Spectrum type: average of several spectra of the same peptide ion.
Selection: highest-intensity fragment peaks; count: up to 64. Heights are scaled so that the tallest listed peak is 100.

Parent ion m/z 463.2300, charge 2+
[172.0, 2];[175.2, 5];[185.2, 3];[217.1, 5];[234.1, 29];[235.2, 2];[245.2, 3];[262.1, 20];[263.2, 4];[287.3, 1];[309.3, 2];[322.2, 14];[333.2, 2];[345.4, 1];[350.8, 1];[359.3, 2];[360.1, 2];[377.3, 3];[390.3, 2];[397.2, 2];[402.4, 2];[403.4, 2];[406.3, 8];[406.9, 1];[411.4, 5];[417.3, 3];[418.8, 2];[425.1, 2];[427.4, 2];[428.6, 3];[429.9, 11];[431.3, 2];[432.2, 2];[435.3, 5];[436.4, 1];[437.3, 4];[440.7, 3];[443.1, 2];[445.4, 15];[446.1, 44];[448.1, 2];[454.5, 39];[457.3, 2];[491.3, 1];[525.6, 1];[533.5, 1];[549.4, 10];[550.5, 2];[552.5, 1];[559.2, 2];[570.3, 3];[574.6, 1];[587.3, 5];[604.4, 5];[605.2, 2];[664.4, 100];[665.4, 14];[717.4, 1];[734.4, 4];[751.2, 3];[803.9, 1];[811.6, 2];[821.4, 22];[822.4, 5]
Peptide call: NFDNIFR - firm
PTMs: none; Matched intensity: 60%; Bond coverage: 6 of 6; Protein match: Midasin (mdn1, O94248); Position in protein: 1944-1950; Species: Schizosaccharomyces pombe
Fragment annotation: 175.2 -> y1 | 234.1 -> a2 | 245.2 -> b2-NH3 | 262.1 -> b2 | 322.2 -> y2 | 359.3 -> b3-H2O | 377.3 -> b3 | 406.3 -> y6²⁺ | 417.3 -> y3-H2O | 435.3 -> y3 | 436.4 -> y3 13C | 454.5 -> prec-H2O²⁺ | 549.4 -> y4 | 550.5 -> y4 13C | 587.3 -> b5-NH3 | 604.4 -> b5 | 664.4 -> y5 | 665.4 -> y5 13C | 734.4 -> b6-NH3 | 811.6 -> y6

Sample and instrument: The sample was taken from Schizosaccharomyces pombe. Fragmented by CID. Fragment m/z values are accurate only to about 0.5.